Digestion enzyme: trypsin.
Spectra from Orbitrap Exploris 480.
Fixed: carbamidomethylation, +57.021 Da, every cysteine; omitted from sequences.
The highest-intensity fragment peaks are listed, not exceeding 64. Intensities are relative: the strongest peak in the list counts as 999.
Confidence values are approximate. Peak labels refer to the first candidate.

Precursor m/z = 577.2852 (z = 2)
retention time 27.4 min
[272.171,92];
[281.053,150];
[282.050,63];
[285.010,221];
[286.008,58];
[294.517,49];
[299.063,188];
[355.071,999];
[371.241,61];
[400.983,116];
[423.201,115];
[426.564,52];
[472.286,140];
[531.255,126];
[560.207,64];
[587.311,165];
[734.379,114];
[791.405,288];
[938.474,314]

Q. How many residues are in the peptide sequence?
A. Residue count: 10.

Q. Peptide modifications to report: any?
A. No.

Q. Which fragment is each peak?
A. {"y2": 272.171, "y3": 371.241, "y4": 472.286, "y5": 587.311, "y6": 734.379, "y7": 791.405, "y8": 938.474}

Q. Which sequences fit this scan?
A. TNFGFDTVPR (99%)

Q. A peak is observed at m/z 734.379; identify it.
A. The peak at m/z 734.379 is the ion y6, which here means the last 6 residues (FDTVPR), charge 1+.